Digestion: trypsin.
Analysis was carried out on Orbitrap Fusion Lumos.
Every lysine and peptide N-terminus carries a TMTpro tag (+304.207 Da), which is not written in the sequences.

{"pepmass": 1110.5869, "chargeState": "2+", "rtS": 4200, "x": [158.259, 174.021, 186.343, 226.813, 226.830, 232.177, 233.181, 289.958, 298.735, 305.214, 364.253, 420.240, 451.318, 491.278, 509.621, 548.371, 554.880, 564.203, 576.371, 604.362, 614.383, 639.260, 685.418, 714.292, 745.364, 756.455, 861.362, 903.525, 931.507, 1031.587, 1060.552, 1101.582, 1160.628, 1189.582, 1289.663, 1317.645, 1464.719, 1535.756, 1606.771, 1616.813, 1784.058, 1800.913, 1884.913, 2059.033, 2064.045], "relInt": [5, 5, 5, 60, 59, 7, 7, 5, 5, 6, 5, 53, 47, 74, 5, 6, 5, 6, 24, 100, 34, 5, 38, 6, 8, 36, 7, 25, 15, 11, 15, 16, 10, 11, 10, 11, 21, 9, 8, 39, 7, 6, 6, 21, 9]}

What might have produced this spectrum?
DALPTEEEQFAAYK, very high, 99%

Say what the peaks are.
451.318 y1+, 614.383 y2+, 685.418 y3+, 756.455 y4+, 903.525 y5+, 1031.587 y6+, 1160.628 y7+, 1289.663 y8+, 1616.813 y11+, 1800.913 y13+, 420.240 b1+, 491.278 b2+, 604.362 b3+, 931.507 b6+, 1060.552 b7+, 1189.582 b8+, 1317.645 b9+, 1464.719 b10+, 1535.756 b11+, 1606.771 b12+, 576.371 a3+, 1101.582 precursor-H2O++, 714.292 internal PTEEEQ, 305.214 tag ion

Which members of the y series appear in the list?
y1, y2, y3, y4, y5, y6, y7, y8, y11 and y13.

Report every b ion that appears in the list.
b1, b2, b3, b6, b7, b8, b9, b10, b11 and b12.